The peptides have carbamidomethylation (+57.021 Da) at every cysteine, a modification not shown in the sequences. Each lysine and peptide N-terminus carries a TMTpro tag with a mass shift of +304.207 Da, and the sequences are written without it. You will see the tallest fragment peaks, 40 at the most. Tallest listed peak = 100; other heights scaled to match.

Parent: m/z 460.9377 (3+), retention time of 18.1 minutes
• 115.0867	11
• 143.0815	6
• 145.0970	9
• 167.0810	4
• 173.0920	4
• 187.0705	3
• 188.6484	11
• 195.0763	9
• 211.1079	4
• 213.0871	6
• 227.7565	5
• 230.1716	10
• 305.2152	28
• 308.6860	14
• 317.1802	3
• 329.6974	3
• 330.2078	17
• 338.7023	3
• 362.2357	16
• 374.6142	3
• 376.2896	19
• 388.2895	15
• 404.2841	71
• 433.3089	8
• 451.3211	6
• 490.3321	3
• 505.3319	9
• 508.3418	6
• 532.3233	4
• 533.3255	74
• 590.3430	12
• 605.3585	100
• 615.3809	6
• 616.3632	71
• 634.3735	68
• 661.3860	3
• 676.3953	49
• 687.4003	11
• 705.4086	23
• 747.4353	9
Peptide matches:
* VETAAD[Dehydrated]GK (confidence 90%)
Chemical formula: C48[13C]14H103N11[15N]4O19
Theoretical neutral mass: 1379.7906 Da
Precursor mass error: +0.5 ppm
Cleavages seen: 7 of 7
Protein: General transcription factor IIE subunit 1 (GTF2E1, P29083)
Location: 78-85
Taxon: Homo sapiens
Labelled peaks: y1 (451.32) | y2 (508.34) | y3 (605.36) | y4 (676.40) | y4++ (338.70) | y5 (747.44) | b1 (404.28) | b2 (533.33) | b3 (634.37) | b4 (705.41) | y1-H2O (433.31) | y2-H2O (490.33) | y4-H2O++ (329.70) | b3-H2O (616.36) | b4-H2O (687.40) | a1 (376.29) | a2 (505.33) | internal-AA-CO (115.09) | internal-AA (143.08) | internal-TA-CO (145.10) | internal-TA (173.09) | intact tag (305.22)

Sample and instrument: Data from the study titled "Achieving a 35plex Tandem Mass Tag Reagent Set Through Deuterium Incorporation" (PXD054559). Sample from Homo sapiens. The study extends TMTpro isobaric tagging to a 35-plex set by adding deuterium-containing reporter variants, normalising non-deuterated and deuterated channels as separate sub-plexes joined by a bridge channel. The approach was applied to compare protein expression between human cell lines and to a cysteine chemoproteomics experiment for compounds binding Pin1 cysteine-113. The peptides come from proteins digested with trypsin. Fragmentation was done with HCD.